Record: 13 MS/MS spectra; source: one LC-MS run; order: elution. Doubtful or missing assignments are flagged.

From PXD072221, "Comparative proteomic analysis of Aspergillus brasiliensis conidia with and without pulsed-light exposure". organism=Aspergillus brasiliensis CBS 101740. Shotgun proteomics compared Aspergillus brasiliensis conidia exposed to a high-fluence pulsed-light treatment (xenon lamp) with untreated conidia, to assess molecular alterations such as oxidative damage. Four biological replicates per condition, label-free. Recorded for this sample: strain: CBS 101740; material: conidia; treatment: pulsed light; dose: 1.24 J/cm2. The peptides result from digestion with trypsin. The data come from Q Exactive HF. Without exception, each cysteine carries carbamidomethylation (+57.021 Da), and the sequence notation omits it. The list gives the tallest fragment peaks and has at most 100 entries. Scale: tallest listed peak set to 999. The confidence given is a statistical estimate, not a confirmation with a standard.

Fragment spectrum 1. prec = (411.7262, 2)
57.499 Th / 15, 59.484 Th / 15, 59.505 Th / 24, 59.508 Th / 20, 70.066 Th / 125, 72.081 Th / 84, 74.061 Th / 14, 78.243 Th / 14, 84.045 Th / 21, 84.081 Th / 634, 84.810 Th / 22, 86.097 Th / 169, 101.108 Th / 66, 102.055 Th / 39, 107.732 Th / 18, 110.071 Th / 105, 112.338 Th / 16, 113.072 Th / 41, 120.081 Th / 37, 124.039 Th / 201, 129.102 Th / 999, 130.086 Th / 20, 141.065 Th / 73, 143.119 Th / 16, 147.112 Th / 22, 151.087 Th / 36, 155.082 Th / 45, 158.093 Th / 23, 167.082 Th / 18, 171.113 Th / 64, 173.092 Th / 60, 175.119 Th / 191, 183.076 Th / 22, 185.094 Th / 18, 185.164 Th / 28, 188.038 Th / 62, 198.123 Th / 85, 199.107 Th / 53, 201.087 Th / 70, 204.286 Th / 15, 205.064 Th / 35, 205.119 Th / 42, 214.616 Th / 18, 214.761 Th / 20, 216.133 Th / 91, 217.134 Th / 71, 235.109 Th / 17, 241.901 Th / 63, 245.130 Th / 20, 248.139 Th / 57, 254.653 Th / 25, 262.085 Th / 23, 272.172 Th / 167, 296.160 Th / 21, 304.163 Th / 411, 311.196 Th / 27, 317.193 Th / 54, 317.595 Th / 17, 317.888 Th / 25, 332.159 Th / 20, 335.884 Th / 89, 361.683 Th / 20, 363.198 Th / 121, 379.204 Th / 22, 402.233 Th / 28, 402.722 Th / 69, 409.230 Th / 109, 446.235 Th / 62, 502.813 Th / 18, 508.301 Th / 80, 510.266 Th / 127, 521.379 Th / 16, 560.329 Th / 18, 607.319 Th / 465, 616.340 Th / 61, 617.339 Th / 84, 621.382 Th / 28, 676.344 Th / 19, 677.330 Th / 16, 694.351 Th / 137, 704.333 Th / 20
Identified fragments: 175.119 (y1); 363.198 (y3); 510.266 (y4); 607.319 (y5); 304.163 (y5^2); 694.351 (y6); 216.133 (b2); 158.093 (y1-17); 676.344 (y6-18); 677.330 (y6-17); 198.123 (b2-18); 199.107 (b2-17); 296.160 (b3-17); 101.108 (a1); 402.722 (precursor-18^2); 332.159 (SPF internal); 70.066 (P immonium); 74.061 (T immonium); 84.081 (K-17 immonium); 120.081 (F immonium)
What it could be:
- KSPFSTR, almost certain
Error: -2.1 ppm
Taxon: Aspergillus brasiliensis
Residues whose order the peaks leave open: S5-T6
Another precursor seems to contribute: GM[Oxidation]GIEAAR, 2+, precursor 410.70. Ions: 205.064 (b2); 262.085 (b3); 317.193 (y3); 446.235 (y4); 616.340 (y6)

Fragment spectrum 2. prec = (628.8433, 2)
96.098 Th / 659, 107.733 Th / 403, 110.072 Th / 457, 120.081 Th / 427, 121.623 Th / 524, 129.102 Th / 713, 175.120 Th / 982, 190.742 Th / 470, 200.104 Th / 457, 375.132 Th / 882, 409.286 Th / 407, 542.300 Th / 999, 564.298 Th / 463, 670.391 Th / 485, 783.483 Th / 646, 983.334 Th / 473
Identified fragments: 175.120 (y1); 542.300 (y5); 670.391 (y6); 783.483 (y7); 375.132 (b4); 200.104 (QA internal)
What it could be:
- DMAGVLKPQAAR, highly likely
Error: +1.1 ppm
Taxon: Aspergillus brasiliensis
Residues whose order the peaks leave open: D1-G4, P8-A11

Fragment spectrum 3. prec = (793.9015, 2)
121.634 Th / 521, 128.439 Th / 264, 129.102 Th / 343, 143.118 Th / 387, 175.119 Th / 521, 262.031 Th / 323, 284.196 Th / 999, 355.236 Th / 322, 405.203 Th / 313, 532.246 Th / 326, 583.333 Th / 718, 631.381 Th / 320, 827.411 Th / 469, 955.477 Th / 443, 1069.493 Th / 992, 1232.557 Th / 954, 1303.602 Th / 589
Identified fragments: 175.119 (y1); 583.333 (y5); 827.411 (y7); 955.477 (y8); 1069.493 (y9); 1232.557 (y10); 1303.602 (y11); 284.196 (b3); 355.236 (b4); 405.203 (y7-18^2); 143.118 (a2)
What it could be:
- GIIAYNQEDGTLHR, almost certain
Error: +2.3 ppm
Taxon: Aspergillus brasiliensis
Residues whose order the peaks leave open: G1-I3, E8-D9, G10-H13

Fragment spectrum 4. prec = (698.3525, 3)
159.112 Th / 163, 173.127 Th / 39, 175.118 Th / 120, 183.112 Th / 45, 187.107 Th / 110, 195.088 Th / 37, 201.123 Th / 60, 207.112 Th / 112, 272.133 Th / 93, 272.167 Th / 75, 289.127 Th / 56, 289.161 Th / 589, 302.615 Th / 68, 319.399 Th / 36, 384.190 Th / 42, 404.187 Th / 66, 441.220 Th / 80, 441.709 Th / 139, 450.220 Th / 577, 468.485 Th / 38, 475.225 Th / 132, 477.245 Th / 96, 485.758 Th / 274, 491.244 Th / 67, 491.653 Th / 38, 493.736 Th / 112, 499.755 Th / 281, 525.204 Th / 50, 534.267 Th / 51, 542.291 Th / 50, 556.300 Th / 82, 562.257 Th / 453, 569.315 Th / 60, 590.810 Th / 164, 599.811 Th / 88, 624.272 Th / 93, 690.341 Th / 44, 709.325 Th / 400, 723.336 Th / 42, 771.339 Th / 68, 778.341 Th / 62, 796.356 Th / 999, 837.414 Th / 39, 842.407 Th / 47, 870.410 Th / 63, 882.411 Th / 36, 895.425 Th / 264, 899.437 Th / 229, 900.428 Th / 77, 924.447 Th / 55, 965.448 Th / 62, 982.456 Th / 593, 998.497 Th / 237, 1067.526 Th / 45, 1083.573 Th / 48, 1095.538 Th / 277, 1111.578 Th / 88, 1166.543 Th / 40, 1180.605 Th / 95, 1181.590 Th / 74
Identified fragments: 175.118 (y1); 289.161 (y2); 404.187 (y3); 475.225 (y4); 562.257 (y5); 709.325 (y6); 796.356 (y7); 895.425 (y8); 982.456 (y9); 1095.538 (y10); 569.315 (b5); 899.437 (b8); 450.220 (b8^2); 998.497 (b9); 499.755 (b9^2); 1111.578 (b10); 556.300 (b10^2); 599.811 (b11^2); 272.133 (y2-17); 778.341 (y7-18); 900.428 (y17-18^2); 384.190 (b7-17^2); 882.411 (b8-17); 441.220 (b8-18^2); 441.709 (b8-17^2); 491.244 (b9-17^2); 1180.605 (b11-18); 1181.590 (b11-17); 590.810 (b11-18^2); 159.112 (SV-28 internal); 173.127 (LS-28 internal); 183.112 (LS-18 internal); 187.107 (SV internal); 195.088 (GH internal); 201.123 (LS internal)
What it could be:
- KFVGHTNDVLSVSFSADNR, almost certain
Error: +0.9 ppm
Taxon: Aspergillus brasiliensis
Residues whose order the peaks leave open: K1-H5, T6-D8

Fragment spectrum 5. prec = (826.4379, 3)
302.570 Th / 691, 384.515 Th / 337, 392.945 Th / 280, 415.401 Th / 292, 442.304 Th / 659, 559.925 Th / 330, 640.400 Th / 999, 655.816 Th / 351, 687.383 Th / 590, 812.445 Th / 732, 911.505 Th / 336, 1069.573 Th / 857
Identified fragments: 442.304 (y4); 640.400 (y6); 812.445 (y8); 911.505 (y9); 1069.573 (y11)
What it could be:
- KLDKDGNEVFYVGTVGDPTPVVK, about even

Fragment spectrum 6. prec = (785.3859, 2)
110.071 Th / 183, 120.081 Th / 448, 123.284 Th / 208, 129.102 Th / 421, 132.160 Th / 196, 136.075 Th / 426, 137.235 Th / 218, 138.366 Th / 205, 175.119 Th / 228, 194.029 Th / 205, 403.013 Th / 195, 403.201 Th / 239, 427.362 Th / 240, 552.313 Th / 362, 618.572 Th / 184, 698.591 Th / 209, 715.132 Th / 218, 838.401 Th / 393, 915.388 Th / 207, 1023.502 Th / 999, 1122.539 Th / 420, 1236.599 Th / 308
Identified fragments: 175.119 (y1); 552.313 (y4); 838.401 (y7); 1023.502 (y9); 1122.539 (y10); 1236.599 (y11); 136.075 (Y immonium)
What it could be:
- YGLNVNANGDITYR, highly likely
Error: -0.7 ppm
Taxon: Aspergillus brasiliensis
Residues whose order the peaks leave open: Y1-L3, N6-A7, N8-D10, I11-Y13

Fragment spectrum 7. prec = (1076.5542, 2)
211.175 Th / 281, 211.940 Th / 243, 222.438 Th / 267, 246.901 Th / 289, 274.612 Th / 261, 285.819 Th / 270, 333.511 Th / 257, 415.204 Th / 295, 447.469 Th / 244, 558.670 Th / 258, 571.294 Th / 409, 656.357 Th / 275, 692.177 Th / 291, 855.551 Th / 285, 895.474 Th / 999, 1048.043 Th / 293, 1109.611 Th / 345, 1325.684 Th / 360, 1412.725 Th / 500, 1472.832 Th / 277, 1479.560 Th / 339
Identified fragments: 571.294 (y7); 895.474 (y11); 1109.611 (y13); 1325.684 (y15); 1412.725 (y16)
What it could be:
- VVAENNLSSELTPAGVGGGGAPR, about even

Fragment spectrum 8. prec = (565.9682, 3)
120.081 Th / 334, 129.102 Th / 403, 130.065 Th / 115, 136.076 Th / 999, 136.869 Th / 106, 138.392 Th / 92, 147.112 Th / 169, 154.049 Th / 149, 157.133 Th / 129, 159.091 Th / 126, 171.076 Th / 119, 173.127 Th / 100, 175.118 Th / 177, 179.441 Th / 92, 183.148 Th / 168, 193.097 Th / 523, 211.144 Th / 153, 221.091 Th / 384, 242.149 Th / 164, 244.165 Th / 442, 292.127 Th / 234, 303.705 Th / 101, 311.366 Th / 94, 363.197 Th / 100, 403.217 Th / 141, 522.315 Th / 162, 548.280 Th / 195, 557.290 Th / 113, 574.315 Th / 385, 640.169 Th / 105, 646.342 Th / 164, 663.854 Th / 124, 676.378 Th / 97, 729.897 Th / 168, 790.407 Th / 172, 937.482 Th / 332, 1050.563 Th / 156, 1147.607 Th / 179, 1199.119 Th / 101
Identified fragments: 175.118 (y1); 548.280 (y4); 676.378 (y5); 790.407 (y6); 937.482 (y7); 1050.563 (y8); 1147.607 (y9); 574.315 (y9^2); 646.342 (y11^2); 221.091 (b2); 292.127 (b3); 729.897 (y13-17^2); 193.097 (a2); 183.148 (PL-28 internal); 211.144 (PL internal); 242.149 (ALG internal); 120.081 (F immonium); 136.076 (Y immonium)
What it could be:
- GYALGSPLFNKPEFR, almost certain
Error: +2.8 ppm
Taxon: Aspergillus brasiliensis
Residues whose order the peaks leave open: G1-Y2, G5-S6, P12-F14

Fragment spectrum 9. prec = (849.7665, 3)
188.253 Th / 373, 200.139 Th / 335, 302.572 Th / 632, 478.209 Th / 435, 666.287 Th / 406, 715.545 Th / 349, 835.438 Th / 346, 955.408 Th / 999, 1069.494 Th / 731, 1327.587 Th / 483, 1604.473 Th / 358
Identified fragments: 955.408 (y8); 478.209 (y8^2); 1327.587 (y11)
What it could be:
- LPTVPRPNMTICVLGDQHDLDR, about even

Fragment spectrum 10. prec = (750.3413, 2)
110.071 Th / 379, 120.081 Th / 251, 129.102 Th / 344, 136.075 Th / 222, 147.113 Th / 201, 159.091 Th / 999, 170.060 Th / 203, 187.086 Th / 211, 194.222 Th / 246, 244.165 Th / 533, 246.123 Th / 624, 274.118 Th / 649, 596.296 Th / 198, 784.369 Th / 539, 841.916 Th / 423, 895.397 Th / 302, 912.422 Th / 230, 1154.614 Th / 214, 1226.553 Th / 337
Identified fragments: 147.113 (y1); 596.296 (y5); 784.369 (y7); 912.422 (y8); 1226.553 (y10); 274.118 (b2); 129.102 (y1-18); 895.397 (y8-17); 246.123 (a2); 120.081 (F immonium); 159.091 (W immonium)
What it could be:
- SWWQQGMNTSFK, highly likely
Error: +1.1 ppm
Taxon: Aspergillus brasiliensis
Residues whose order the peaks leave open: S1-W2, W3-Q4, G6-M7, N8-F11

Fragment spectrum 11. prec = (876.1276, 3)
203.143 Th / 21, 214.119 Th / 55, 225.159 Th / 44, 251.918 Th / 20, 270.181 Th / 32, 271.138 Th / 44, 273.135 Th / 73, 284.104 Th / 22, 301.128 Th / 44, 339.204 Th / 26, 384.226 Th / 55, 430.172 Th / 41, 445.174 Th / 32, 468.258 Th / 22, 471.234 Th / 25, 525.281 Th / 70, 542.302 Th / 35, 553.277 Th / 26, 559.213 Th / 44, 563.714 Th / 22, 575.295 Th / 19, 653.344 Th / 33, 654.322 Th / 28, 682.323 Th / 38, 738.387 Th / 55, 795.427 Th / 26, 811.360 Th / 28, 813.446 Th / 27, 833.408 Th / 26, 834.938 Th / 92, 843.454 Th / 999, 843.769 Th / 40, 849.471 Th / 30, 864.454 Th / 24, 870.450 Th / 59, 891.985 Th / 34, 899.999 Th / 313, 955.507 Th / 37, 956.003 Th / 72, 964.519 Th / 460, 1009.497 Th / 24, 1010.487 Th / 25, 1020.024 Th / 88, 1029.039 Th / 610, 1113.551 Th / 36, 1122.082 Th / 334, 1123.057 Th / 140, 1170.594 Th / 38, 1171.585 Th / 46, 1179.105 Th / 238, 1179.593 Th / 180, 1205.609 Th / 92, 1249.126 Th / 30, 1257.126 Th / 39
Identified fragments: 653.344 (y5); 849.471 (y7); 1009.497 (y8); 1205.609 (y10); 738.387 (y12^2); 843.454 (y14^2); 899.999 (y15^2); 964.519 (y16^2); 1029.039 (y17^2); 1122.082 (y18^2); 1179.105 (y19^2); 270.181 (b3); 384.226 (b4); 834.938 (y14-17^2); 955.507 (y16-18^2); 956.003 (y16-17^2); 1020.024 (y17-18^2); 1113.551 (y18-17^2); 1170.594 (y19-17^2); 553.277 (b5-17); 682.323 (b6-17); 811.360 (b7-17); 870.450 (precursor-17^3); 214.119 (VN internal); 271.138 (GVN internal); 273.135 (NW-28 internal); 301.128 (NW internal); 430.172 (NWE internal); 445.174 (WEE internal); 559.213 (NWEE internal)
What it could be:
- LGVNWEELPINRPVCPVLNHNR, almost certain
Error: +0.4 ppm
Taxon: Aspergillus brasiliensis
Residues whose order the peaks leave open: L1-V3, P9-I10, N11-R12, P13-V14, P16-V17, L18-R22

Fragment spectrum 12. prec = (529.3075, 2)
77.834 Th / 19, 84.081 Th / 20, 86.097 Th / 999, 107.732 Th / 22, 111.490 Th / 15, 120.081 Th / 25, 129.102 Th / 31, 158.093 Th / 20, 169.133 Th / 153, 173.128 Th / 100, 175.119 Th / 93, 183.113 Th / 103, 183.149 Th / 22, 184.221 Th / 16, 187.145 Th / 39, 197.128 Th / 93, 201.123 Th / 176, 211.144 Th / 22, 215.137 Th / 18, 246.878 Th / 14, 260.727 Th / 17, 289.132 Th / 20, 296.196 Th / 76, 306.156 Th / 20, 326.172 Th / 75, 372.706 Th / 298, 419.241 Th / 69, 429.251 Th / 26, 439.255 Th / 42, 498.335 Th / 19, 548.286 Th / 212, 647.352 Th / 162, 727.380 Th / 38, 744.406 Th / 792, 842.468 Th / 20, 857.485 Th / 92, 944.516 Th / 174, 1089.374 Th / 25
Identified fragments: 175.119 (y1); 306.156 (y2); 419.241 (y3); 548.286 (y4); 647.352 (y5); 744.406 (y6); 372.706 (y6^2); 857.485 (y7); 429.251 (y7^2); 944.516 (y8); 201.123 (b2); 158.093 (y1-17); 289.132 (y2-17); 727.380 (y6-17); 183.113 (b2-18); 296.196 (b3-18); 173.128 (a2); 169.133 (PV-28 internal); 183.149 (LP-28 internal); 197.128 (PV internal); 211.144 (LP internal); 326.172 (PVE internal); 439.255 (LPVE internal); 86.097 (L/I immonium)
What it could be:
- ISLPVELMR, almost certain
Error: +0.3 ppm
Taxon: Aspergillus brasiliensis
Residues whose order the peaks leave open: none

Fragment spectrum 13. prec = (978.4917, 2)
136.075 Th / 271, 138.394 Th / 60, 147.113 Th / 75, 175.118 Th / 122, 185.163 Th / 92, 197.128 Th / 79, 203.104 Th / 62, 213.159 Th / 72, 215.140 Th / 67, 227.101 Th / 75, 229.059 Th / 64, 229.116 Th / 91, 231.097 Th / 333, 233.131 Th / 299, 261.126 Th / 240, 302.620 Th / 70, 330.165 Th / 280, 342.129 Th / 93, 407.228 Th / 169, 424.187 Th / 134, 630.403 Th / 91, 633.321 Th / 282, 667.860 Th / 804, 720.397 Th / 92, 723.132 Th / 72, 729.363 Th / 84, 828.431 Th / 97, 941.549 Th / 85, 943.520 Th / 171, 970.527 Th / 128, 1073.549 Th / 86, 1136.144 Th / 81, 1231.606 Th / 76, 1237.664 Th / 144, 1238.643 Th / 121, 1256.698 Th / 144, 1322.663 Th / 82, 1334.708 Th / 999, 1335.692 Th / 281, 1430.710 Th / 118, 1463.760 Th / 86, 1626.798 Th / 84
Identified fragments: 175.118 (y1); 630.403 (y6); 1237.664 (y11); 1334.708 (y12); 667.860 (y12^2); 1463.760 (y13); 1626.798 (y14); 231.097 (b2); 330.165 (b3); 203.104 (a2); 185.163 (VL-28 internal); 213.159 (VL internal); 227.101 (EP internal); 229.116 (EV internal); 136.075 (Y immonium)
What it could be:
- TEVYEPPFSEFSVLGVR, highly likely
Error: +0.6 ppm
Taxon: Aspergillus brasiliensis
Residues whose order the peaks leave open: T1-E2, P7-F11, S12-V16